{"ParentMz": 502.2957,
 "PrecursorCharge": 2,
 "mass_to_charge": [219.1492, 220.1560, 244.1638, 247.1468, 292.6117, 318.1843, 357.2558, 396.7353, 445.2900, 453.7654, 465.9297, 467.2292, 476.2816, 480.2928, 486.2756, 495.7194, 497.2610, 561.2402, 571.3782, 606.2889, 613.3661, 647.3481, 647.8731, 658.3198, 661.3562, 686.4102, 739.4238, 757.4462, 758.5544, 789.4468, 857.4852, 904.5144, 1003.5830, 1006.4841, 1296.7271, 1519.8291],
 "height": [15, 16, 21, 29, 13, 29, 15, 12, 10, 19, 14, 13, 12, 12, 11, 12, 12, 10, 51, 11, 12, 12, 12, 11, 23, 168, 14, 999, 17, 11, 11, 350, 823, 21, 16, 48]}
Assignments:
244.1638 y2
357.2558 y3
571.3782 y4
686.4102 y5
757.4462 y6
904.5144 y7
247.1468 b2
318.1843 b3
647.3481 b5
857.4852 b7
739.4238 y6-H2O
219.1492 a2
1003.5830 p
Peptide: VFADK[hydroxyisobutyryl]LPK
Conf.: 90%
Mods: hydroxyisobutyrylation on K5
Elemental formula: C48H78N10O13
Calculated mass: 1002.5750 Da
Share of listed intensity explained: 88%
Cleavages seen: 7 of 7
Observed mass: 1002.577 Da
Order not shown by the fragments: none

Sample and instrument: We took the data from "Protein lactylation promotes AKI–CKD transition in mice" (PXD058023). The sample originates from Mus musculus. Conditions of this sample: material: kidney. Cleavage enzyme: trypsin. The spectra were recorded on timsTOF Pro. Processing: isotope clusters collapsed and converted to charge 1; other peaks left as measured.